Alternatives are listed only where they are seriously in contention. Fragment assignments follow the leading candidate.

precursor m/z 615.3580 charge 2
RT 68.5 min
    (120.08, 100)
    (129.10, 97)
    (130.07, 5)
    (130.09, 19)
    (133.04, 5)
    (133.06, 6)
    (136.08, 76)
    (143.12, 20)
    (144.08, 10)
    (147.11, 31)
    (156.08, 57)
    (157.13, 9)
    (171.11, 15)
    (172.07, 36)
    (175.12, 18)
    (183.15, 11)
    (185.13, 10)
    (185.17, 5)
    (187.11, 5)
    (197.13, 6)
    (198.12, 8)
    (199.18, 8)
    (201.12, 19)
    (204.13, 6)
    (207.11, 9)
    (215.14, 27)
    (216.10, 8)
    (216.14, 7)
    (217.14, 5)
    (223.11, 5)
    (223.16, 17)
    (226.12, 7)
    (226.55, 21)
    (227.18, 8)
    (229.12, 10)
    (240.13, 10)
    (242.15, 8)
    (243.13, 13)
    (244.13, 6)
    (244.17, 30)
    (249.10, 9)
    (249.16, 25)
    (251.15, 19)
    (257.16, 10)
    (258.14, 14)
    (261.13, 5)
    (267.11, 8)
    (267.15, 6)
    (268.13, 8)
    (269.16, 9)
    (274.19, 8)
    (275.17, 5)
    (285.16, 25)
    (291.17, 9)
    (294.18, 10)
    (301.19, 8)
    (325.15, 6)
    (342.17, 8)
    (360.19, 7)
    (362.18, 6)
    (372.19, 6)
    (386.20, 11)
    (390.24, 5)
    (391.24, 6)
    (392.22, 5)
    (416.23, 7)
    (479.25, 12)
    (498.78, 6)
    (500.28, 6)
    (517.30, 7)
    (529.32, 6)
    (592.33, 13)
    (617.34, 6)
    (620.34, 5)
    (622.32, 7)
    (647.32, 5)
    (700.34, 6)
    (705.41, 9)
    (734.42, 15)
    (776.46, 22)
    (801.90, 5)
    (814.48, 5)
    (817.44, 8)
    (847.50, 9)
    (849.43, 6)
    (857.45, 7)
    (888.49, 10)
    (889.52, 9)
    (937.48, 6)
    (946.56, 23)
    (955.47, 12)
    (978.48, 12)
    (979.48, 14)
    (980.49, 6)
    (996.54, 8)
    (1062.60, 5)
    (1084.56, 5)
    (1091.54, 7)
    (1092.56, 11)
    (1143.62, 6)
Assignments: y_1 156.08, y_2 269.16, y_3 416.23, y_4 529.32, b_7 814.48, y_2-18 251.15, F immonium 120.08, Y immonium 136.08
Sequence: KVNPYVLFLH (leaning, 70%); or something unlisted (doubtful, 30%)

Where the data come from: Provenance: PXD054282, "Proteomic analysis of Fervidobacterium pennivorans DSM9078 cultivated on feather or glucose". The material is from Fervidobacterium pennivorans DSM 9078. The sample: strain: DSM 9078; genome: CP003260. Protease: trypsin. The data come from Orbitrap Exploris 480.